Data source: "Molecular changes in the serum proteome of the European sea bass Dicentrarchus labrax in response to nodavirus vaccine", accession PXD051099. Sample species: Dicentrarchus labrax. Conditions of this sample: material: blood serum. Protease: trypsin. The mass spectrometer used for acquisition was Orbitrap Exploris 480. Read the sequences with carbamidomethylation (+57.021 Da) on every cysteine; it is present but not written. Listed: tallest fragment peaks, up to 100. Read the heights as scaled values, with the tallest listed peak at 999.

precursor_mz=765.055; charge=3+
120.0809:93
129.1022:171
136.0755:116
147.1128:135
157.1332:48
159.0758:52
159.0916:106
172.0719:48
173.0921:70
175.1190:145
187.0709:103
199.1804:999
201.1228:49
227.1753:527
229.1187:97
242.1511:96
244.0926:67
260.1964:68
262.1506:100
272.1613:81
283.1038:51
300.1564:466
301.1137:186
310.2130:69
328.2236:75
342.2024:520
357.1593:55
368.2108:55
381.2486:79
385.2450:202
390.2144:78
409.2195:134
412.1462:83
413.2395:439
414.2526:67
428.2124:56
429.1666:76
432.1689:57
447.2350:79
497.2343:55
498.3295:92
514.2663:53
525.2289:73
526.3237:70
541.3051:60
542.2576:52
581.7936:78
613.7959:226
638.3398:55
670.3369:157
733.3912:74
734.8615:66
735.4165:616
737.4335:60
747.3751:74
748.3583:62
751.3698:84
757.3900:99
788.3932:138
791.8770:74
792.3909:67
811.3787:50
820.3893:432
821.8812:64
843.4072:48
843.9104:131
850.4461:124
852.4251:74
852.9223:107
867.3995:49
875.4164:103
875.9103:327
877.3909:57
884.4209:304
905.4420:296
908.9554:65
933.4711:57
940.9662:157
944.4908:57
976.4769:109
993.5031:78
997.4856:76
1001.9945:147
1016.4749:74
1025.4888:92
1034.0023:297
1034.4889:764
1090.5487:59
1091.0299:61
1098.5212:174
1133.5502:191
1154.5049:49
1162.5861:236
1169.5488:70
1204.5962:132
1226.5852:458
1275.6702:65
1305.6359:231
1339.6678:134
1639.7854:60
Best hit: ILDALQGNEIGATM[+15.9949]DPTKFSR
Confidence in the match: almost certain, 99%
Runners-up: none
Modifications: oxidation on M14
Chemical formula: C98H161N27O34S
Theoretical neutral mass: 2292.1420 Da
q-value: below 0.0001
From protein: Vitellogenin domain-containing protein (apobb.1, A0A8C4GX89)
Species: Dicentrarchus labrax
Neutral mass: 2292.143 Da
Fragment ions: 175.1190: y1 | 262.1506: y2 | 409.2195: y3 | 735.4165: y6 | 368.2108: y6(2+) | 850.4461: y7 | 997.4856: y8 | 1098.5212: y9 | 1169.5488: y10 | 1226.5852: y11 | 613.7959: y11(2+) | 1339.6678: y12 | 670.3369: y12(2+) | 734.8615: y13(2+) | 791.8770: y14(2+) | 1639.7854: y15 | 820.3893: y15(2+) | 884.4209: y16(2+) | 940.9662: y17(2+) | 976.4769: y18(2+) | 1034.0023: y19(2+) | 1090.5487: y20(2+) | 227.1753: b2 | 342.2024: b3 | 413.2395: b4 | 526.3237: b5 | 1162.5861: y11-64 | 581.7936: y11-64(2+) | 1275.6702: y12-64 | 638.3398: y12-64(2+) | 788.3932: y15-64(2+) | 811.3787: y15-18(2+) | 852.4251: y16-64(2+) | 875.4164: y16-18(2+) | 875.9103: y16-17(2+) | 1001.9945: y19-64(2+) | 1025.4888: y19-17(2+) | 199.1804: a2 | 385.2450: a4 | 498.3295: a5 | 159.0758: int DA-28 | 172.0719: int GN | 173.0921: int AT | 187.0709: int DA | 201.1228: int LD-28 | 229.1187: int LD | 242.1511: int LQ | 244.0926: int NE | 283.1038: int GNE-18 | 300.1564: int LDA | 301.1137: int GNE | 428.2124: int DALQ | 120.0809: F immonium | 852.9223: y16-64(2+) M+1